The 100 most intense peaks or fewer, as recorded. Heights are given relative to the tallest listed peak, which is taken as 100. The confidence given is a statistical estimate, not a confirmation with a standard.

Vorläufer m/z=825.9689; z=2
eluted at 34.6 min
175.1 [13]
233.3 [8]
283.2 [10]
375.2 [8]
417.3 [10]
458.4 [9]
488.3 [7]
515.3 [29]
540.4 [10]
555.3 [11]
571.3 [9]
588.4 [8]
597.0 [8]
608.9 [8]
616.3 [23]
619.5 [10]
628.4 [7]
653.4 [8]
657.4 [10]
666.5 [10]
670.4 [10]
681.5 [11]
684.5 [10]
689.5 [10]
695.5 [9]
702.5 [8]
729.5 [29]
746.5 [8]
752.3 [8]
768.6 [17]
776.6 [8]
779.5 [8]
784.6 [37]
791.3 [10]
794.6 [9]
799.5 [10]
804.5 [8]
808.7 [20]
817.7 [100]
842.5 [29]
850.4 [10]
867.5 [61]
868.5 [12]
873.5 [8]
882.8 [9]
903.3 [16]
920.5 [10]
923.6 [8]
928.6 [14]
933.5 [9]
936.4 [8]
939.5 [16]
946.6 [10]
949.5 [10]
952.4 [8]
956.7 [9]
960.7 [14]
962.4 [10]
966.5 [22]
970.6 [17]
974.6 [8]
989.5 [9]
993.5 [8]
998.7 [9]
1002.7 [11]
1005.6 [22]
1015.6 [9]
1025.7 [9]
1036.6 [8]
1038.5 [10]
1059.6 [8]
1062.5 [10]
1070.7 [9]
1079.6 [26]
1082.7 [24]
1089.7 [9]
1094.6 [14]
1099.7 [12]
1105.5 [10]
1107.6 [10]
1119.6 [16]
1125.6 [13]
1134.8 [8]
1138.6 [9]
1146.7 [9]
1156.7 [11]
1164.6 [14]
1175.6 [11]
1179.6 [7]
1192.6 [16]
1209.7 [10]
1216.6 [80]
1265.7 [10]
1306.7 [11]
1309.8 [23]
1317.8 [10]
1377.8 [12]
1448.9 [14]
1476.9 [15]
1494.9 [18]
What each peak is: {"175.1": "y1", "555.3": "y5-NH3", "653.4": "a6", "681.5": "b6", "752.3": "b7", "784.6": "y7", "850.4": "b8-NH3", "867.5": "b8", "868.5": "b8 iso1", "949.5": "b9-NH3", "966.5": "b9", "970.6": "y9", "1079.6": "b10", "1082.7": "y10-NH3", "1099.7": "y10", "1192.6": "b11", "1306.7": "b12", "1309.8": "y12", "1377.8": "b13", "1448.9": "a14", "1476.9": "b14", "1494.9": "y14"}
Possible peptides:
  RGQPLEADVLLNAVR 0.99
Modifications: none
Cleavages seen: 12 of 14
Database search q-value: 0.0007
Observed mass: 1649.923 Da

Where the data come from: Sample conditions: run type: fraction series; organism: Candidatus Nanohaloarchaeum antarcticus with Halorubrum lacusprofundi (enrichment co-culture); material: cells (whole cell protein extract); extract: SDS-PAGE gel slice, in-gel trypsin digest; fraction: gel slice below 52 kDa. Enzyme used for proteolysis: trypsin. Instrument for these spectra: Orbitrap Fusion Lumos. Fragment m/z values are accurate only to about 0.5.